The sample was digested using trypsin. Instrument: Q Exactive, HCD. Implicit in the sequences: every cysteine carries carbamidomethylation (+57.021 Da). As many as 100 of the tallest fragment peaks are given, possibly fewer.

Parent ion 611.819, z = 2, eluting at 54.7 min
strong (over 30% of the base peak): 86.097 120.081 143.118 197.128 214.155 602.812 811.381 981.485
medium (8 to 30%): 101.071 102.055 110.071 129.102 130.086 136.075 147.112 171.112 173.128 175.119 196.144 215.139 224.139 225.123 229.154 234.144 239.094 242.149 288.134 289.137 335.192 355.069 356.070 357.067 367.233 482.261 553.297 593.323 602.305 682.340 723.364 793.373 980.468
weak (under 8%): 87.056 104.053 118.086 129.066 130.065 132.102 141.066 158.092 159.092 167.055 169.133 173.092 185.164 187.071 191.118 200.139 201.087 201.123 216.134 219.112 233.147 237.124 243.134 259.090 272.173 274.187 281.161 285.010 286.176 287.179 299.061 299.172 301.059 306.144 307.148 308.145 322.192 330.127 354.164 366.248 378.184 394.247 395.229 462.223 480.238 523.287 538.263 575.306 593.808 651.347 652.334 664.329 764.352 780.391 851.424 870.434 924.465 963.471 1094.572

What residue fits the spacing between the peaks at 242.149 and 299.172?
A difference of 57.023 is observed; it matches glycine (G), residue mass 57.021.

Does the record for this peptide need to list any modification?
No reportable modification.

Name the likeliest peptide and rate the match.
1. QLGIEEAFTSK (99%)

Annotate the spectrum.
86.097 = immonium L/I | 120.081 = immonium F | 811.381 = y7 | 602.812 = precursor-H2O^2 | 981.485 = y9 | 214.155 = a2 | 143.118 = internal LG-CO | 129.102 = y1-H2O | 682.340 = y6 | 335.192 = y3 | 553.297 = y5 | 234.144 = y2 | 224.139 = b2-H2O | 147.112 = y1 | 482.261 = y4 | 242.149 = b2 | 793.373 = y7-H2O | 101.071 = a1 | 225.123 = b2-NH3 | 215.139 = internal IE-CO | 102.055 = immonium E | 130.086 = y1-NH3 | 171.112 = internal LG | 723.364 = b7-H2O | 652.334 = b6-H2O | 173.092 = internal EA-CO | 870.434 = b8-H2O | 299.172 = b3 | 201.087 = internal EA | 191.118 = internal AF-CO | 924.465 = y8 | 395.229 = b4-NH3 | 330.127 = internal EEA | 963.471 = y9-H2O | 281.161 = b3-H2O | 216.134 = y2-H2O | 219.112 = internal AF | 664.329 = y6-H2O | 523.287 = b5-H2O | 394.247 = b4-H2O | 259.090 = internal EE | 1094.572 = y10 | 243.134 = internal IE

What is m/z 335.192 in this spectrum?
Assignment for m/z 335.192: y3, i.e. the last 3 residues (TSK), charge 1+.

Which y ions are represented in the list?
y1, y2, y3, y4, y5, y6, y7, y8, y9 and y10.

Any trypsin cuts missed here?
Count: 0.

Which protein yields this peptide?
Alpha-1-antichymotrypsin (SERPINA3, P01011), residues 330 to 340.